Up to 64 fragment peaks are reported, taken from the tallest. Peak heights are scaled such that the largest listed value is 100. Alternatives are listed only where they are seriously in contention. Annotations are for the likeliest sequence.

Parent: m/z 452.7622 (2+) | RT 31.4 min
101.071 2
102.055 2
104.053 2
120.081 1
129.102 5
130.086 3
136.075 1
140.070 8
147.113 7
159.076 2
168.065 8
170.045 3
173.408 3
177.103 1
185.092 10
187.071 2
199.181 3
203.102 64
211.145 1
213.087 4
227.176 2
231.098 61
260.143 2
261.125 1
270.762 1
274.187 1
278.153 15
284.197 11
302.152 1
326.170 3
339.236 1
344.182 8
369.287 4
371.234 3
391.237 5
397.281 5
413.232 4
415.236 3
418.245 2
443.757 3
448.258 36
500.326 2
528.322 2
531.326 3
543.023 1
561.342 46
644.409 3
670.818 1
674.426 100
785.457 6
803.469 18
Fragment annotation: y_1 = 147.113, y_2 = 278.153, y_3 = 391.237, y_4 = 448.258, y_5 = 561.342, y_6 = 674.426, y_7 = 803.469, b_2 = 231.098, b_3 = 344.182, y_1-H2O = 129.102, y_1-NH3 = 130.086, y_2-H2O = 260.143, y_2-NH3 = 261.125, y_7-H2O = 785.457, b_2-H2O = 213.087, b_3-H2O = 326.170, a_2 = 203.102, parent-H2O++ = 443.757, internal IL-CO = 199.181, internal IL = 227.176, internal ILG = 284.197, internal GLM = 302.152, internal ILGL = 397.281, internal LGLM = 415.236, immonium E = 102.055, immonium M = 104.053
Best candidate: TEILGLMK (prob. 0.99)
Modifications: none; Theoretical neutral mass: 903.5099 Da; Mass error: -0.1 ppm; Matched intensity: 85%; Bonds covered: 7 of 7; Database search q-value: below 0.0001; Species: Ferrimicrobium acidiphilum

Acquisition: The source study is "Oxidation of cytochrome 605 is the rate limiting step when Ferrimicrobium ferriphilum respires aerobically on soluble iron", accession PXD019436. Material from Ferrimicrobium acidiphilum DSM 19497 was analysed. The sample: strain: DSM 19497; material: cells. Protease for the digest: trypsin. Data were collected with HCD fragmentation on Orbitrap Fusion.